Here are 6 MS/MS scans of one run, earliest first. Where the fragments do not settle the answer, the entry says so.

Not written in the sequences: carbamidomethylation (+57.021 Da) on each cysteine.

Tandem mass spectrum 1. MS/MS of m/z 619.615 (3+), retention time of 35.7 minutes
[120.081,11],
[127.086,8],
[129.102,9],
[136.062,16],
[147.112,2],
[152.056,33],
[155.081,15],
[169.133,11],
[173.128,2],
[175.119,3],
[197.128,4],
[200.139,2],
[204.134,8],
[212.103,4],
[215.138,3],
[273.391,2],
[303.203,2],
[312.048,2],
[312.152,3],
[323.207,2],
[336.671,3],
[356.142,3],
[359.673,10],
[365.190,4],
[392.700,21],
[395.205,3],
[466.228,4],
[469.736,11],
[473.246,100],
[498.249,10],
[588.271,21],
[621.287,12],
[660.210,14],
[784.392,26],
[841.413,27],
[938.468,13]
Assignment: S(ph)HSQASLAGPGPVDPSNR 0.45; else SHS(ph)QASLAGPGPVDPSNR 0.25; else SHSQAS(ph)LAGPGPVDPSNR 0.20
Fragment annotation (first sequence): y4 473.246 | y8 841.413 | y7 784.392 | y7^2 392.700 | y5 588.271 | internal GP 155.081 | b6-18 660.210 | y9 938.468 | y9^2 469.736 | internal PV-28 169.133 | y10^2 498.249 | internal GP-28 127.086 | internal PV 197.128 | internal PGPVD 466.228 | internal GPG 212.103 | y1 175.119

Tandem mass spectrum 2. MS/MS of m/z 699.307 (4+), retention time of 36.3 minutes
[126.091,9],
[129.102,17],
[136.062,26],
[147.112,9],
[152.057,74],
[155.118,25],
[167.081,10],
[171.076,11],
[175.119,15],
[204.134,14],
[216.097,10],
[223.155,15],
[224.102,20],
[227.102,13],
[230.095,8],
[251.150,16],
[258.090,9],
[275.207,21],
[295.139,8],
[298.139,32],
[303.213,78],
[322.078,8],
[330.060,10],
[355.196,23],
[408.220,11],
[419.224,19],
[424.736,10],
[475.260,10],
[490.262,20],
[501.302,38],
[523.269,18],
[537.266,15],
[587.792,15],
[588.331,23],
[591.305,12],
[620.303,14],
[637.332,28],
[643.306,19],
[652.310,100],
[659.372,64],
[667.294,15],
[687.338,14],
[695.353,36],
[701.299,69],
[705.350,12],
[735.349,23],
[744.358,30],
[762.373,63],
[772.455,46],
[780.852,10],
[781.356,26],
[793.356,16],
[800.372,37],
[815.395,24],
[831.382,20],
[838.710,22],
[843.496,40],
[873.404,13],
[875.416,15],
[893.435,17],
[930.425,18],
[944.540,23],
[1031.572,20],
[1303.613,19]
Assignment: S(ph)LDGAEFSRPASVSENHDAGPDGDKR 0.60; else SLDGAEFSRPASVS(ph)ENHDAGPDGDKR 0.10; else SLDGAEFSRPAS(ph)VSENHDAGPDGDKR 0.10; else SLDGAEFS(ph)RPASVSENHDAGPDGDKR 0.05
Fragment annotation (first sequence): y2 303.213 | y23^3 800.372 | b3-98 298.139 | y7 744.358 | y22^3 781.356 | y8 815.395 | internal PASV 355.196 | y24^3 838.710 | y9 930.425 | y1 175.119 | y6 687.338 | y4 475.260

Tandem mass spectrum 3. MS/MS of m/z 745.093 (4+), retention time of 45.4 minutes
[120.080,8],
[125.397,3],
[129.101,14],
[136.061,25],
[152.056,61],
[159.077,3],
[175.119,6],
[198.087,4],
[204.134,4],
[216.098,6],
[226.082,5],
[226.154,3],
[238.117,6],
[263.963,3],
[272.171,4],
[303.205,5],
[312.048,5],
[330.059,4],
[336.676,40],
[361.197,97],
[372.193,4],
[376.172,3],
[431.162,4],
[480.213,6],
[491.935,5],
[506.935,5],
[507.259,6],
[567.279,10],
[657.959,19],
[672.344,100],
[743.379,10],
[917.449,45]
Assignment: SSS(ph)PALKPKPNPPS(ph)PENTASSAPVDWR 0.30; else SS(ph)SPALKPKPNPPS(ph)PENTASSAPVDWR 0.10; else S(ph)SSPALKPKPNPPS(ph)PENTASSAPVDWR 0.10; else anything else 0.50
Fragment annotation (first sequence): y5 672.344 | y2 361.197 | y8 917.449 | y5^2 336.676 | y6 743.379 | internal NT 216.098 | y1 175.119 | y6^2 372.193 | internal NT-18 198.087 | b7^2 376.172 | internal AS 159.077 | internal KP 226.154

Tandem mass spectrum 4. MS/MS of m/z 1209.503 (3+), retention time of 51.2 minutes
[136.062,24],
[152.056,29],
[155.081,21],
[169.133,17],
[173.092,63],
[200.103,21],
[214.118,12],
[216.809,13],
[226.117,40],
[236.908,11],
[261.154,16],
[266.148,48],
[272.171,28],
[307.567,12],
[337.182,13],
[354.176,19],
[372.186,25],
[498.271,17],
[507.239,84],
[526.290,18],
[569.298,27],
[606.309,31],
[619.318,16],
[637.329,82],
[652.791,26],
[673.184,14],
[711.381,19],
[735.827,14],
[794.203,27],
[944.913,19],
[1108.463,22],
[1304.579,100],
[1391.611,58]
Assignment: ATAQPPAPLS(ph)PDSGSPS(ph)PDSGSASPVEEEDVGSSEK 0.15; else ATAQPPAPLS(ph)PDSGS(ph)PSPDSGSASPVEEEDVGSSEK 0.15; else ATAQPPAPLSPDSGS(ph)PS(ph)PDSGSASPVEEEDVGSSEK 0.10; else anything else 0.60
Fragment annotation (first sequence): y12 1304.579 | y5 507.239 | b7 637.329 | b2 173.092 | y13 1391.611 | internal PPA 266.148 | b3-18 226.117 | y6 606.309 | y12^2 652.791 | b4 372.186 | y10 1108.463 | b2-18 155.081 | internal AQ 200.103 | b4-18 354.176 | b7-18 619.318

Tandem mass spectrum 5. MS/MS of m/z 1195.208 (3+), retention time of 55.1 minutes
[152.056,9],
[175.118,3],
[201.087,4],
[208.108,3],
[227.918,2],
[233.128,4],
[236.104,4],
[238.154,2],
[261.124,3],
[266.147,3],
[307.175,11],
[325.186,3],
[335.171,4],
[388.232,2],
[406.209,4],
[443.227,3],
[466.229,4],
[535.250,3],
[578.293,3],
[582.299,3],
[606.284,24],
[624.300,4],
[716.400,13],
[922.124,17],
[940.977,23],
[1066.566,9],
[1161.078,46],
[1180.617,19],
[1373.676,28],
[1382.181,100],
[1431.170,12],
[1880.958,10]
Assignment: AEASS(ph)PVPYLS(ph)PETNPASSTSAVNHNVNLTNVR 0.50; else AEAS(ph)SPVPYLS(ph)PETNPASSTSAVNHNVNLTNVR 0.15; else AEASS(ph)PVPY(ph)LSPETNPASSTSAVNHNVNLTNVR 0.05; else AEASS(ph)PVPYLSPET(ph)NPASSTSAVNHNVNLTNVR 0.05; else anything else 0.25
Fragment annotation (first sequence): y18^2 940.977 | y10 1180.617 | y6 716.400 | y18 1880.958 | y9 1066.566 | b2 201.087 | b7-98 624.300 | y10-17^2 582.299 | y1 175.118 | y3 388.232

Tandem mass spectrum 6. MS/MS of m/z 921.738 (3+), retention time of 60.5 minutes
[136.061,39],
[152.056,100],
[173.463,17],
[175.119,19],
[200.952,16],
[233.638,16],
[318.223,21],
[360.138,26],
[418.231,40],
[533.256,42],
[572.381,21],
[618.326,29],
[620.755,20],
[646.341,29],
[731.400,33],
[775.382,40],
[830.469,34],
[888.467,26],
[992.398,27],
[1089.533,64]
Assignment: M(ox)TNNEDSLS(ph)PTSSTLSNLELDAAEK 0.45; else M(ox)TNNEDSLSPTSS(ph)TLSNLELDAAEK 0.10; else M(ox)TNNEDS(ph)LSPTSSTLSNLELDAAEK 0.10; else M(ox)TNNEDSLSPTS(ph)STLSNLELDAAEK 0.10; else anything else 0.25
Fragment annotation (first sequence): y10 1089.533 | y5 533.256 | y7 775.382 | y4 418.231 | y6 646.341 | y8 888.467

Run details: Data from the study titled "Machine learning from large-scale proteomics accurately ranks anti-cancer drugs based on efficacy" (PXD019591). Organism: Homo sapiens. Urea lysis, trypsin digestion, Oasis HLB desalting, TiO2 phosphopeptide enrichment; LC-MS/MS on Dionex UltiMate 3000 with Q Exactive Plus, 60 min gradient, data-dependent HCD acquisition. The sample: material: cancer cell line. The digest was prepared with trypsin. Spectra from Q Exactive Plus.